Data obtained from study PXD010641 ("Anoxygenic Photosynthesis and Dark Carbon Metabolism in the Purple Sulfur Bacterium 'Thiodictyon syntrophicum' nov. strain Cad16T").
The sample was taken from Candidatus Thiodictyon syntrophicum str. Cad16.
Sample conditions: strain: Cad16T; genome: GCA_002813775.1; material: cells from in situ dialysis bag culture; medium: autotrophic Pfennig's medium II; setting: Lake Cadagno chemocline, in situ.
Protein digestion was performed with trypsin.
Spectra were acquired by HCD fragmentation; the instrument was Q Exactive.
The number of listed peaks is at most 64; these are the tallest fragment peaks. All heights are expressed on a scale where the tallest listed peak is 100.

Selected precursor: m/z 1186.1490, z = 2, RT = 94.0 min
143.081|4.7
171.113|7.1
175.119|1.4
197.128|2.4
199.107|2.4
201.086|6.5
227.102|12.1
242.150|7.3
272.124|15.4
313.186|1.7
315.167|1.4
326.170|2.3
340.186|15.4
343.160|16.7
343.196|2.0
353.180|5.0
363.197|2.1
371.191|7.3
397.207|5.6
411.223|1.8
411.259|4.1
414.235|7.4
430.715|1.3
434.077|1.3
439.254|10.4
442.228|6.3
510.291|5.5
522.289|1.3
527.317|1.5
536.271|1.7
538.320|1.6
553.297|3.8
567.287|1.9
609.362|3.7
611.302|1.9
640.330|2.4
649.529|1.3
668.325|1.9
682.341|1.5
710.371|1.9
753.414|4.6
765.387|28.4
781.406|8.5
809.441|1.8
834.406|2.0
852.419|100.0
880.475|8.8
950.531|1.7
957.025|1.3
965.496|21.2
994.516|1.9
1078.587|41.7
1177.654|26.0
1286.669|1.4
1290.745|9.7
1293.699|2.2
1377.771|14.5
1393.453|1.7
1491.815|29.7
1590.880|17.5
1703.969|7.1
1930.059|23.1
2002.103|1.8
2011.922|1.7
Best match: VAAEAPELVNSLVLISPTGFSTR
Reliability: 0.99
Elemental formula: C106H175N27O34
Calculated mass: 2370.2795 Da
Error: +1.7 ppm
Matched intensity: 90%
Cleavages seen: 17 of 22
Protein: Alpha/beta hydrolase (THSYN_32185, A0A2K8UK89)
Protein positions: 137-159
Order not shown by the fragments: V1-A2, P6-E7, P17-T18, G19-F20, S21-T22
Identified fragments: {"143.081": "AA internal", "171.113": "b2", "175.119": "y1", "199.107": "PT internal", "201.086": "AE internal", "227.102": "PE internal", "242.150": "b3", "272.124": "AAE internal", "315.167": "NSL internal", "340.186": "PEL internal", "343.160": "AAEA internal", "343.196": "a4", "353.180": "b4-H2O", "363.197": "y3", "371.191": "b4", "411.223": "APEL internal", "411.259": "LISP internal", "414.235": "a5", "439.254": "PELV internal", "442.228": "b5", "553.297": "PELVN internal", "567.287": "y5", "640.330": "a7", "668.325": "b7", "753.414": "a8", "765.387": "y7", "781.406": "b8", "834.406": "y8-H2O", "852.419": "y8", "880.475": "b9", "957.025": "y18-NH3++", "965.496": "y9", "994.516": "b10", "1078.587": "y10", "1177.654": "y11", "1290.745": "y12", "1293.699": "b13", "1377.771": "y13", "1491.815": "y14", "1590.880": "y15", "1930.059": "y18"}